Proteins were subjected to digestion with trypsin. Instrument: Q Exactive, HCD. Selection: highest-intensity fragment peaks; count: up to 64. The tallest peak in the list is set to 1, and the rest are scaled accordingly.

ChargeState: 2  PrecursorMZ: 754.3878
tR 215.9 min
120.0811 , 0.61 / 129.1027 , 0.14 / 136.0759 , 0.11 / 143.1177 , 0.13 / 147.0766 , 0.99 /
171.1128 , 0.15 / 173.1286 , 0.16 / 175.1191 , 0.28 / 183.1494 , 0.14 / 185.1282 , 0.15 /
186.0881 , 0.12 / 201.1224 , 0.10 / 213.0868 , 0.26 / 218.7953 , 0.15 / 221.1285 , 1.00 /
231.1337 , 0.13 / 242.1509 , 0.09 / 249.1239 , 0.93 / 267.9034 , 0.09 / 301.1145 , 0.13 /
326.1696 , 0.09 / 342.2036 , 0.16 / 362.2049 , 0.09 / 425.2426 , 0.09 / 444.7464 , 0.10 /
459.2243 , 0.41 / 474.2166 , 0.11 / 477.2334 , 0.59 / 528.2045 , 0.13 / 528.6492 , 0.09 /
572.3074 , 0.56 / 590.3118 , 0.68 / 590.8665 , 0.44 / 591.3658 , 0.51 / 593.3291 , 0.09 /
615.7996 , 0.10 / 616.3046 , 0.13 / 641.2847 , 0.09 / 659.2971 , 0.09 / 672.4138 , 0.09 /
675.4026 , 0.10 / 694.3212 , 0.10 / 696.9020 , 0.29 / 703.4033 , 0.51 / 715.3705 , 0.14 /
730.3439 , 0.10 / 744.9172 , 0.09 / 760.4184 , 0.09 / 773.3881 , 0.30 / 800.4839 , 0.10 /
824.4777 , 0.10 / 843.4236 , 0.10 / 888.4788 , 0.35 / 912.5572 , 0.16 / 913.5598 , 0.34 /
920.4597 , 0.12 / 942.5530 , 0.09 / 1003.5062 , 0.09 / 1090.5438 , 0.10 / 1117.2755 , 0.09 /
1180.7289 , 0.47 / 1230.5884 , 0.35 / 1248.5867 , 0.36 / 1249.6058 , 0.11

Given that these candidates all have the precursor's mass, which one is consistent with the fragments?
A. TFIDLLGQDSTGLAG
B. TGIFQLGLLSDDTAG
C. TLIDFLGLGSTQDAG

A - TFIDLLGQDSTGLAG. Series b and y, matched ions: 11 for A, 1 for B and 4 for C.

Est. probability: 0.99
Peak identities: 221.1285 (a2) | 147.0766 (y2) | 249.1239 (b2) | 590.3118 (b5) | 120.0811 (imm(F)) | 477.2334 (b4) | 572.3074 (b5-H2O) | 703.4033 (b6) | 459.2243 (b4-H2O) | 1248.5867 (b12) | 1230.5884 (b12-H2O) | 888.4788 (b8) | 342.2036 (internal IDL) | 185.1282 (internal LA) | 171.1128 (internal LG) | 143.1177 (internal LG-CO) | 301.1145 (internal GQD) | 186.0881 (internal GQ) | 675.4026 (a6) | 1090.5438 (b10) | 730.3439 (y8-H2O) | 1003.5062 (b9) | 362.2049 (b3) | 760.4184 (b7) | 242.1509 (y3-H2O)